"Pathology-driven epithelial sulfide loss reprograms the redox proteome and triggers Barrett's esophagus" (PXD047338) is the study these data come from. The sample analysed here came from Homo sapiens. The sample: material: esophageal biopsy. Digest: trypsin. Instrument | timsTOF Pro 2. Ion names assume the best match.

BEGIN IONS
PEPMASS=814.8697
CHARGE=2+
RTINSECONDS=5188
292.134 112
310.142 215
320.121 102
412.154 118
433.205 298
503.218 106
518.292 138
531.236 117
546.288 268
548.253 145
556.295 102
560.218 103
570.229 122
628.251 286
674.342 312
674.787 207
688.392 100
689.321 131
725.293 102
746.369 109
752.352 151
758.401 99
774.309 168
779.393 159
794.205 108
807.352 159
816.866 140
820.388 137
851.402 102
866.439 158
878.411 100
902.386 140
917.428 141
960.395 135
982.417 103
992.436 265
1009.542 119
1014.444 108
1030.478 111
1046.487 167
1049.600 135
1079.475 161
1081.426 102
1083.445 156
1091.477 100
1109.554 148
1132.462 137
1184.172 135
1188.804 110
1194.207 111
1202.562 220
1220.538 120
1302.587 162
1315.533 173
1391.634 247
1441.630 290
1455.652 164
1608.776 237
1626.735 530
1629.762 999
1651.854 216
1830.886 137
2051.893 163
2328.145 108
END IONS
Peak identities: y2 +QY = 310.142, y9 = 1083.445, b3 +GDF = 320.121, b4 +L = 433.205, b5 +L = 546.288, b6 +Q = 674.342, b8 +NE = 917.428, b9 +E = 1046.487, b11 +SS = 1220.538, b12-NH3 = 1302.587, a3 = 292.134, a5 = 518.292
Interpretation: GDFLLQNEESSVQY
Confidence: very strong
Mass error: -7.2 ppm
Taxon: Homo sapiens